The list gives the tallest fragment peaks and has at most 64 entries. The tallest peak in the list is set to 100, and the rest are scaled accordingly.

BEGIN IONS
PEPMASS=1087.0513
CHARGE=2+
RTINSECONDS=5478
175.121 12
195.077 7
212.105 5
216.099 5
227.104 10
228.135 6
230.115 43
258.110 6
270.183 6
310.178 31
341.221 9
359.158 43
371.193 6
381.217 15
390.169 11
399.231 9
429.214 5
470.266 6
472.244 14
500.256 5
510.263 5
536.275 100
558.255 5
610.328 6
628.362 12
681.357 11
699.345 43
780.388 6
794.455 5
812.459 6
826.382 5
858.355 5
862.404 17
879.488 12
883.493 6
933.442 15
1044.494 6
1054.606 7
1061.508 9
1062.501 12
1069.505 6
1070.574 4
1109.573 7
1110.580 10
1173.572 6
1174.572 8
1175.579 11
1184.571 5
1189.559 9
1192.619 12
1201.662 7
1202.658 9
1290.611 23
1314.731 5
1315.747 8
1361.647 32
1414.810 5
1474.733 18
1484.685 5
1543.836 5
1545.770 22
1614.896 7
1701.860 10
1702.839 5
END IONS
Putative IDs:
- TQELK(fo)ALATQQAYYPEYK (90%)
Modifications: formylation on K5 | Molecular formula: C99H149N23O32 | Precursor mass error: +6.5 ppm | Precursor neutral mass: 2172.088 Da | Residues the ladder does not order: T1-Q2, P15-E16, Y17-K18
Assignments:
ion	m/z
b2-H2O	212.105
int PE	227.104
int K(fo)A	228.135
b2	230.115
int QE	258.110
int LK(fo)	270.183
y2	310.178
int LK(fo)A	341.221
b3	359.158
int QEL	371.193
int YPE	390.169
int ATQQ	429.214
int ELK(fo)A	470.266
b4	472.244
y4	536.275
b5-H2O	610.328
b6-H2O	681.357
y5	699.345
b7	812.459
y6	862.404
b8	883.493
y7	933.442
y8	1061.508
y9	1189.559
y10	1290.611
y11	1361.647
y12	1474.733
y13	1545.770
y14	1701.860

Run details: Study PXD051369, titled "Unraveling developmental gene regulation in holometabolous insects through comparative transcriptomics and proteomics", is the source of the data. The specimen is from Bombyx mori. Experimental condition: material: whole animal; time: egg, freshly laid (white); stage: egg. enzyme=trypsin. Measured on Orbitrap Exploris 480 (HCD).